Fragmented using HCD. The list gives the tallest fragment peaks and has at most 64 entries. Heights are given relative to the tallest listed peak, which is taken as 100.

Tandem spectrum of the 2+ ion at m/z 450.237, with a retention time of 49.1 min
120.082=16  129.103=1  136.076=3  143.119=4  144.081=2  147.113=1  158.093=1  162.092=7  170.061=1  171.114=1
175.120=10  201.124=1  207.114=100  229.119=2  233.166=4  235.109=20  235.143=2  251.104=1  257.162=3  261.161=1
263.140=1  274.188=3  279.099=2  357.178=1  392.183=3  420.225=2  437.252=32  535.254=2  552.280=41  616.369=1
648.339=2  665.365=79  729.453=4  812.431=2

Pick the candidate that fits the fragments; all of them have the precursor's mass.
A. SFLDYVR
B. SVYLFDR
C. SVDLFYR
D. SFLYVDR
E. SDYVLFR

Choice A, SFLDYVR. Matches (b and y ions) = 7 for A, 3 for B, 3 for C, 5 for D and 2 for E.

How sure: 99%
Peak identities:
mz,ion
120.082,Imm-F
136.076,Imm-Y
158.093,y1-NH3
175.120,y1
201.124,internal LD-CO
207.114,a2
229.119,internal LD
233.166,internal FL-CO
235.109,b2
235.143,internal YV-CO
251.104,internal DY-CO
257.162,y2-NH3
261.161,internal FL
263.140,internal YV
274.188,y2
279.099,internal DY
392.183,internal LDY
420.225,y3-NH3
437.252,y3
535.254,y4-NH3
552.280,y4
648.339,y5-NH3
665.365,y5
812.431,y6